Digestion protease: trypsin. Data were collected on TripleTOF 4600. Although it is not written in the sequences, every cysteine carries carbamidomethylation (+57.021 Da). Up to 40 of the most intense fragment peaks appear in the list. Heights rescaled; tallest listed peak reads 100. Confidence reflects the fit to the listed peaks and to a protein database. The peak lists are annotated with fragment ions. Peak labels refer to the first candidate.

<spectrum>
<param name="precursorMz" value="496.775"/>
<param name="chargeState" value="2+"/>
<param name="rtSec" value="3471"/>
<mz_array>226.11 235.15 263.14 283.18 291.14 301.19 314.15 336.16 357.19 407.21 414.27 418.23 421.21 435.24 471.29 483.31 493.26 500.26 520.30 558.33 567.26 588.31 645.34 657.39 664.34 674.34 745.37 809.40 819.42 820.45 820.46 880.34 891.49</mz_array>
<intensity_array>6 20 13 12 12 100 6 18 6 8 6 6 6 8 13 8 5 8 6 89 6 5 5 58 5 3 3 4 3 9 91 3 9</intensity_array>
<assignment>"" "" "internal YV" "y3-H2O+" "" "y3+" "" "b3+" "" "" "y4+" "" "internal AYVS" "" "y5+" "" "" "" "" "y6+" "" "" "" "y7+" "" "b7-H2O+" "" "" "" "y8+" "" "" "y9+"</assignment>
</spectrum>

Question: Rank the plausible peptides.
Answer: TAYVSGLPGK
Match confidence: 99%
Competing matches: none found

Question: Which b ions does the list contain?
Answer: b3.

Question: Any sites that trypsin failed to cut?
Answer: Zero missed sites.

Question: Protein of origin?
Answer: 28S ribosomal protein S30, mitochondrial (XELAEV_18010981mg, A0A974I1S4), residues 128 to 137; the same sequence is also encoded elsewhere (other genes: 2).